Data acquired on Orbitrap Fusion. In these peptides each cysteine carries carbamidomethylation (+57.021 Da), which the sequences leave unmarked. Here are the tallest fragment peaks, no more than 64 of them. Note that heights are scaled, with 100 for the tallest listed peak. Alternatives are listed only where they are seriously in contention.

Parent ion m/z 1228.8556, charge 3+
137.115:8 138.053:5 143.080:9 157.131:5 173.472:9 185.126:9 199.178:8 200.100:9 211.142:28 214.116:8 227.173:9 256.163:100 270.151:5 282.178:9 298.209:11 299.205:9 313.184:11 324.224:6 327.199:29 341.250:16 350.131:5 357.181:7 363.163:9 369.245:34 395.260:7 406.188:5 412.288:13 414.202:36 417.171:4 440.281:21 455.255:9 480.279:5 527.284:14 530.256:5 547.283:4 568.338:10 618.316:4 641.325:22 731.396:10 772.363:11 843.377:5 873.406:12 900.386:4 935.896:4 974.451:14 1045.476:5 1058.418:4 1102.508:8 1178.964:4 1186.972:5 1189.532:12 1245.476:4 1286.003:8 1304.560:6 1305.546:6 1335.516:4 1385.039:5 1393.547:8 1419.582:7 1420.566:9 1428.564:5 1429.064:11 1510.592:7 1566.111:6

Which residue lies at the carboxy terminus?
Lysine [K].

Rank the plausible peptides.
AALLAQYADVT[Phospho]DEEDEADEK[Label:13C(6)15N(2)]DDSGATTMNIGSDK[Label:13C(6)15N(2)], confident

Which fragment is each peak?
137.12 (y1-H2O); 143.08 (b2); 157.13 (AL-CO internal); 185.13 (AL internal); 199.18 (LL-CO internal); 200.10 (AQ internal); 227.17 (LL internal); 256.16 (b3); 270.15 (y2); 298.21 (ALL internal); 313.18 (LAQ internal); 341.25 (a4); 350.13 (YAD internal); 357.18 (y3); 363.16 (AQY internal); 369.25 (b4); 412.29 (a5); 414.20 (y4); 440.28 (b5); 527.28 (y5); 568.34 (b6); 641.33 (y6); 731.40 (b7); 772.36 (y7); 873.41 (y8); 900.39 (y17²⁺); 935.90 (y18²⁺); 974.45 (y9); 1045.48 (y10); 1102.51 (y11); 1186.97 (y22²⁺); 1189.53 (y12); 1286.00 (y24-H3PO4²⁺); 1304.56 (y13); 1305.55 (y13 13C); 1335.52 (y25-H3PO4²⁺); 1419.58 (y14); 1420.57 (y14 13C); 1428.56 (y27-H3PO4²⁺); 1429.06 (y27-H3PO4²⁺ 13C)

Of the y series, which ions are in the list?
y2, y3, y4, y5, y6, y7, y8, y9, y10, y11, y12, y13, y14, y17, y18 and y22.

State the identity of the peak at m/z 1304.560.
Ion: y13. m/z: 1304.560. Corresponds to the last 13 residues (DSGATTMNIGSDK), charge 1+.

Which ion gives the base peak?
Ion b3 is the peak at m/z 256.163: the first 3 residues (AAL), charge 1+.